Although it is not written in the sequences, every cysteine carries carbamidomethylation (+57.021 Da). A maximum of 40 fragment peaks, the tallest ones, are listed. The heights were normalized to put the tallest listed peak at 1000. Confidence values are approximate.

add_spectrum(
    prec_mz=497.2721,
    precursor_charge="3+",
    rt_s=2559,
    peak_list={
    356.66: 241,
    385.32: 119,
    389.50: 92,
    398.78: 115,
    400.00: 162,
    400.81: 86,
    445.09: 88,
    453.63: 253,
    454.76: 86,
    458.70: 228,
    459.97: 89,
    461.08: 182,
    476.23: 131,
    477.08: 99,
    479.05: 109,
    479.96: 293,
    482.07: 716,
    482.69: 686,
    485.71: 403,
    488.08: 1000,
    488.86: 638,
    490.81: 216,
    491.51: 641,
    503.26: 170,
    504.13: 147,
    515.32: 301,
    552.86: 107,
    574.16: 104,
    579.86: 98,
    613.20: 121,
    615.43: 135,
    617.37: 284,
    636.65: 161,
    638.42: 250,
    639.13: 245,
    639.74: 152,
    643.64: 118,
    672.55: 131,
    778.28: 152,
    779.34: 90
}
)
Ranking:
* KQQEVVGFLEANK | 99%
Modifications: none | Share of listed intensity explained: 30% | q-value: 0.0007 | Precursor neutral mass: 1488.794 Da
Peaks accounted for: b6^2 (356.66) | b3 or b7^2 (385.32) | b8^2 (458.70) | y4 (461.08) | parent-H2O^3 (491.51) | b9^2 (515.32) | y5 (574.16) | b10^2 (579.86) | b5 (613.20) | b11^2 (615.43) | y11^2 (617.37) | b12^2 or y12-H2O^2 (672.55) | y7 (778.28) | y7 isotope (779.34)

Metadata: The proteins had been digested by trypsin. Dissociation method: CID. Fragment tolerance: 0.5 m/z.